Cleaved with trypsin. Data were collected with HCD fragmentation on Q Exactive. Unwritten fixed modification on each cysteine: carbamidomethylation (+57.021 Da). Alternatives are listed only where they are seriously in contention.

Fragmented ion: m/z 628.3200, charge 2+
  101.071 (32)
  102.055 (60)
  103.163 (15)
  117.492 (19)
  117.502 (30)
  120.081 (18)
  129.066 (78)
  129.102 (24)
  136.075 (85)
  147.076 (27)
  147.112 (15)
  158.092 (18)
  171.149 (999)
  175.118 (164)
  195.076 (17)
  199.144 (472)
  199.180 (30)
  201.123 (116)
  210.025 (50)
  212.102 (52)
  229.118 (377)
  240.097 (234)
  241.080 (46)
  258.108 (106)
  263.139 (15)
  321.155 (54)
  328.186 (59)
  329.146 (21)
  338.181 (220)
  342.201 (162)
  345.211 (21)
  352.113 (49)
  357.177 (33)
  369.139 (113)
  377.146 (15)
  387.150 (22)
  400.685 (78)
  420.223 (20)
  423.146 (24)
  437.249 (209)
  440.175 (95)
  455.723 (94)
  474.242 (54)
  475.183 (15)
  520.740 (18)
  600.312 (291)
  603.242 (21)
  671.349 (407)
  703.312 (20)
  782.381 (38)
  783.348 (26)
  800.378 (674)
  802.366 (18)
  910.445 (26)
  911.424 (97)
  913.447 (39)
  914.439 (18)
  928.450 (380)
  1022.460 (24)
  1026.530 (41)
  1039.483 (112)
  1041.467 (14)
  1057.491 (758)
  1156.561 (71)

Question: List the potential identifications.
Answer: VVEQEAYVYR
Reliability: 0.99

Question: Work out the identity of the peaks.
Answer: [(101.071, "imm Q"), (102.055, "imm E"), (136.075, "imm Y"), (158.092, "y(1)-NH3+"), (171.149, "a(2)+"), (175.118, "y(1)+"), (199.144, "b(2)+"), (240.097, "int(EQ-H2O)"), (258.108, "int(EQ)"), (263.139, "int(YV)"), (321.155, "y(2)-NH3+"), (328.186, "b(3)+"), (329.146, "int(QEA)"), (338.181, "y(2)+"), (357.177, "int(VEQ)"), (369.139, "int(EQE-H2O)"), (387.150, "int(EQE)"), (420.223, "y(3)-NH3+"), (437.249, "y(3)+"), (455.723, "y(7)-H2O++"), (520.740, "y(8)-NH3++"), (600.312, "y(4)+"), (671.349, "y(5)+"), (782.381, "y(6)-H2O+"), (802.366, "b(7)-NH3+"), (910.445, "y(7)-H2O+"), (911.424, "y(7)-NH3+"), (928.450, "y(7)+"), (1039.483, "y(8)-H2O+"), (1057.491, "y(8)+"), (1156.561, "y(9)+")]
Likely also present: VEIIPNDQGNR (2+, m/z 627.83): b(2)+ 229.118, b(3)+ 342.201, y(4)+ 474.242, y(6)+ 703.312, y(8)+ 913.447, y(9)+ 1026.530